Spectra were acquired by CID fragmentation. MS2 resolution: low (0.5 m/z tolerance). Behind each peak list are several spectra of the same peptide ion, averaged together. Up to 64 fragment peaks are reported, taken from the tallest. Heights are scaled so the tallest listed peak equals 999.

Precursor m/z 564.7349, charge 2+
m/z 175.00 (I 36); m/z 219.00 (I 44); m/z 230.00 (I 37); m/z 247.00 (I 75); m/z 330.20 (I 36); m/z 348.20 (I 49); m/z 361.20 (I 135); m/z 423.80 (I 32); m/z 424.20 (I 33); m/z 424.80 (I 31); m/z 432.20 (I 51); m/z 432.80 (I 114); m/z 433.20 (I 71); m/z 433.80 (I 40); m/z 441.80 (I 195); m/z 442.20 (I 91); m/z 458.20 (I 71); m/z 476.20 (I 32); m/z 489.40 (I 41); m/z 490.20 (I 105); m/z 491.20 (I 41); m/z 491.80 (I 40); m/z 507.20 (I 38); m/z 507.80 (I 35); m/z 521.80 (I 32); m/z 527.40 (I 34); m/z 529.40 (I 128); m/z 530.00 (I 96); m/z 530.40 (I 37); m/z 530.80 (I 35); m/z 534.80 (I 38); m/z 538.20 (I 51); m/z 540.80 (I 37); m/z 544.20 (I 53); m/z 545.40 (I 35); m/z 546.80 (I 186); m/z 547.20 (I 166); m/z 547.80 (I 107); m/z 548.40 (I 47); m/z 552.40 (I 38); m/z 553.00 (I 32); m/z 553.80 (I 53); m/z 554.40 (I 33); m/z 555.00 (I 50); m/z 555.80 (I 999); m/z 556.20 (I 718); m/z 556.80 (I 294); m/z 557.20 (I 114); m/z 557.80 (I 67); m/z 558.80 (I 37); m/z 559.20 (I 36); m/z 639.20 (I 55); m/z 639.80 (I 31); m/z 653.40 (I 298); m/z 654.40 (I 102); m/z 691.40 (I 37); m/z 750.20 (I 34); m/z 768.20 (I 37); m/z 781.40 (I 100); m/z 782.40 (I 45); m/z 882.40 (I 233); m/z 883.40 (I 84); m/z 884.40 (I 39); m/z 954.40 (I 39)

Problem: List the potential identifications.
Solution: DMTQYEGER
Confidence in the match: 99%
Also possible: none

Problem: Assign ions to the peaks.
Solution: prec-H2O++ 555.80, y5 653.40, y7 882.40, y7++ 441.80, y3 361.20, y7-H2O++ 432.80, y4 490.20, y5 iso1 654.40, y6 781.40, y7 iso1 883.40, b2 247.00, b4-H2O 458.20, b5 639.20, b3 348.20, y6 iso1 782.40, a2 219.00, y4 iso1 491.20, b8 954.40, y8++ 507.20, b6 768.20, b3-H2O 330.20, b6-H2O 750.20, b4 476.20